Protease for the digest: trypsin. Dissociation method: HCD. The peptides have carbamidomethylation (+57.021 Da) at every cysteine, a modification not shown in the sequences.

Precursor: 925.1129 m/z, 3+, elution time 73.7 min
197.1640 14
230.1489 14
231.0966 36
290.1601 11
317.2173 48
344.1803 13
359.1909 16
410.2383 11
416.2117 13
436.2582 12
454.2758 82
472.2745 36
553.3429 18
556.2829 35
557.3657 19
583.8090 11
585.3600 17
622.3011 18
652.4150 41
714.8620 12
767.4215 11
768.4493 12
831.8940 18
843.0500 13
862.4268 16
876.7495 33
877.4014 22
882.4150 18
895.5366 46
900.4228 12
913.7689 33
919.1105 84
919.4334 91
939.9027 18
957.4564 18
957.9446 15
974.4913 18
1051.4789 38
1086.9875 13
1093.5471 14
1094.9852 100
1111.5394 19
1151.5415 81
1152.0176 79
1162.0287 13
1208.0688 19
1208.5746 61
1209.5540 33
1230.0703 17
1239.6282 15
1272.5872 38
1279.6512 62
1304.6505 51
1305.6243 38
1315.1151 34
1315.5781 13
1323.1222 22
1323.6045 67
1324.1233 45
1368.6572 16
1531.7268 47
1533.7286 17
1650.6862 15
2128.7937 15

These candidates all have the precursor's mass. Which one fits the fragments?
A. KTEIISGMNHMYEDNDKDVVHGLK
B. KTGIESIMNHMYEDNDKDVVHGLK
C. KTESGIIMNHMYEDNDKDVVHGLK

A
Totals of matched b and y ions: 25 for A, 18 for B and 20 for C.

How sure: almost certain, 99%
Explained peaks: 230.15 b2; 231.10 int. TE; 317.22 y3; 344.18 int. TEI; 359.19 b3; 454.28 y4; 472.27 b4; 553.34 y5; 556.28 b10^2; 557.37 a5; 585.36 b5; 652.42 y6; 831.89 y14^2; 882.42 y23^3; 895.54 y8; 900.42 y15^2; 919.11 p-H2O^3; 919.43 p-NH3^3; 939.90 b16^2; 957.46 y16^2; 974.49 b9; 1051.48 y18^2; 1093.55 b10-H2O; 1094.99 y19^2; 1111.54 b10; 1151.54 y20^2; 1152.02 b20-NH3^2; 1208.07 y21^2; 1239.63 y11; 1272.59 y22^2; 1305.62 b23-NH3^2; 1323.12 y23^2; 1368.66 y12; 1531.73 y13